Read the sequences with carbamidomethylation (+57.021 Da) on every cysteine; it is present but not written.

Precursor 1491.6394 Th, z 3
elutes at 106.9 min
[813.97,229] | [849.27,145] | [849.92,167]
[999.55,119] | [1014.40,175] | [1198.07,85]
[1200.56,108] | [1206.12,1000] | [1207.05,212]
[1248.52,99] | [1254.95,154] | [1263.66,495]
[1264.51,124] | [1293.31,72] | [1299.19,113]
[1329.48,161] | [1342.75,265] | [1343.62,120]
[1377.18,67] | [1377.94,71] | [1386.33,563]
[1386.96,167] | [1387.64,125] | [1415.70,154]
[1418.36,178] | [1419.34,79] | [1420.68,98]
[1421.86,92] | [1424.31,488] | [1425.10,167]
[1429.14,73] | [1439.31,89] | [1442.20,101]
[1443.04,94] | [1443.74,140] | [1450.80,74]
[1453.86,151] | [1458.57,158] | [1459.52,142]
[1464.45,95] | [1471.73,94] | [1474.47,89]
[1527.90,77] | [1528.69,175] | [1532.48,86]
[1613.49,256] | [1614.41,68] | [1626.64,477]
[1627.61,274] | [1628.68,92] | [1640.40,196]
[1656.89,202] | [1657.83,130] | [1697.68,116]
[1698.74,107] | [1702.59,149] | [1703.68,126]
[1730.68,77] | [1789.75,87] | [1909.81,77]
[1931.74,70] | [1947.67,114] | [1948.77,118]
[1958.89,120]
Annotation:
y8	1014.40
y9 +W	1200.56
y10 +E	1329.48
y11 +E	1458.57
y13 +PA	1626.64
y13²⁺	813.97
y14 +A	1697.68
y14²⁺	849.27
y16²⁺ +WN	999.55
y20²⁺	1206.12
y21²⁺ +D	1263.66
y22²⁺ +A	1299.19
y23²⁺ +S	1342.75
y24²⁺ +S	1386.33
y27²⁺ +NGL	1527.90
y29²⁺ +GL	1613.49
y30²⁺ +S	1656.89
b10	1248.52
b13 +GLN	1532.48
b15 +GL	1702.59
b16 +S	1789.75
b18 +SA	1947.67
b26²⁺	1424.31
b31²⁺	1730.68
y24-H2O²⁺	1377.18
y11+i	1459.52
y13+i	1627.61
y14+i	1698.74
b15+i	1703.68
b18+i	1948.77
First choice: NQPYIDDEWSGLNGLSSADPNSDWNAPAEEWGNWVDEER[+10.0083]
Chance of being right: 0.90
Theoretical neutral mass: 4471.9042 Da
Explained intensity: 62%
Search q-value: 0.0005
Neutral mass: 4471.896 Da
Residues the ladder does not order: N1-W9, G11-L12, G14-L15, P20-D23, W24-N25, P27-A28, G32-R39

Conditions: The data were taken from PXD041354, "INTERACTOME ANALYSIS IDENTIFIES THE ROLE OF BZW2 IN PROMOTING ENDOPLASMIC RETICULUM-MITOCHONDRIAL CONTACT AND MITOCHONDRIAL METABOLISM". The origin of the sample is Homo sapiens. Experimental condition: strain: HEK293; material: cells; genotype: stable BZW2 expression; extract: anti-FLAG immunoprecipitation. The sample was digested using trypsin. Fragmentation by CID; spectra measured on Orbitrap Fusion. Fragment masses are of low resolution, good to about 0.5 m/z.